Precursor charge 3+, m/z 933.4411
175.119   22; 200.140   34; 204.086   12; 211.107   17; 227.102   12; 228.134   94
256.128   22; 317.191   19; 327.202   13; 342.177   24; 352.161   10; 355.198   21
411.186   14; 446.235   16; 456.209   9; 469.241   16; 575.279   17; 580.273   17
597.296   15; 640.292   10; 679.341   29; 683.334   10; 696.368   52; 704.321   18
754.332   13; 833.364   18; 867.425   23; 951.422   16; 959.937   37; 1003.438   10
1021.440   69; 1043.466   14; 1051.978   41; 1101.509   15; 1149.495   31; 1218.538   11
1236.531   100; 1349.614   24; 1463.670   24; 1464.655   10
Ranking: {"NLNPSAVPSPETQNLSQSTEEEEAAR": "confident"}
Elemental formula: C114H184N34O48; Calculated monoisotopic mass: 2797.3002 Da; Error: +0.4 ppm; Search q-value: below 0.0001; Protein match: CMRF35-like molecule 9 (Cd300lg, Q1ERP8); Precursor neutral mass: 2797.301 Da
Fragment assignments:
175.119   22 = y1; 200.140   34 = a2; 204.086   12 = ?; 211.107   17 = b2-NH3; 227.102   12 = int(PE); 228.134   94 = b2
256.128   22 = int(PSA); 317.191   19 = y3; 327.202   13 = ?; 342.177   24 = b3; 352.161   10 = ?; 355.198   21 = int(PSAV)
411.186   14 = int(PSPE); 446.235   16 = y4; 456.209   9 = int(PETQ); 469.241   16 = ?; 575.279   17 = y5; 580.273   17 = b6-NH3
597.296   15 = b6; 640.292   10 = int(PSPETQ); 679.341   29 = b7-NH3; 683.334   10 = int(PETQNL); 696.368   52 = b7; 704.321   18 = y6
754.332   13 = ?; 833.364   18 = y7; 867.425   23 = ?; 951.422   16 = y17-NH3++; 959.937   37 = y17++; 1003.438   10 = y18++
1021.440   69 = y9; 1043.466   14 = y19-NH3++; 1051.978   41 = y19++; 1101.509   15 = y20++; 1149.495   31 = y10; 1218.538   11 = ?
1236.531   100 = y11; 1349.614   24 = y12; 1463.670   24 = y13; 1464.655   10 = ?

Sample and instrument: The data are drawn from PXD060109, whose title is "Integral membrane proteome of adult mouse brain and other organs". Sampled organism(s): Mus musculus. Sample conditions: genotype: wild type; material: spleen; extract: integral membrane fraction (carbonate-extracted); time: adult. Enzymatic digestion was performed using trypsin.